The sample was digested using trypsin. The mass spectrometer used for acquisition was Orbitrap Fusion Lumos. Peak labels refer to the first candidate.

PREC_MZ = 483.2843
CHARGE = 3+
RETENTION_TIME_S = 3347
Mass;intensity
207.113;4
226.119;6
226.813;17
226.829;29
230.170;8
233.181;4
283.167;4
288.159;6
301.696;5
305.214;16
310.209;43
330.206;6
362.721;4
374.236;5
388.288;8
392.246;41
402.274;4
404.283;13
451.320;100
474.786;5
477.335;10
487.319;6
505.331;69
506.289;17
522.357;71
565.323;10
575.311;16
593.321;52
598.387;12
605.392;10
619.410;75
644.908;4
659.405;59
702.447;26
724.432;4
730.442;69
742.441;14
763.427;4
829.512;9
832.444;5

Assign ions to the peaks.
451.320 [y1 +K(tmtpro)], 598.387 [y2 +F], 742.441 [y4 +GS], 392.246 [b1 +(tmtpro)-S], 506.289 [b2 +N], 593.321 [b3 +S], 763.427 [b5 +IG], 724.432 [y4-H2O], 362.721 [y4-H2O^2], 575.311 [b3-H2O], 832.444 [b6-H2O], 565.323 [a3], 305.214 [whole tag]

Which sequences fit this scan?
(tmtpro)-SNSIGSFK(tmtpro) - high, 99%
Likely interfering peptide: (tmtpro)-SIPGAVPAK(tmtpro) (3+), giving 505.331 [b2], 522.357 [y2], 619.410 [y3], 659.405 [b4], 730.442 [b5], 829.512 [b6]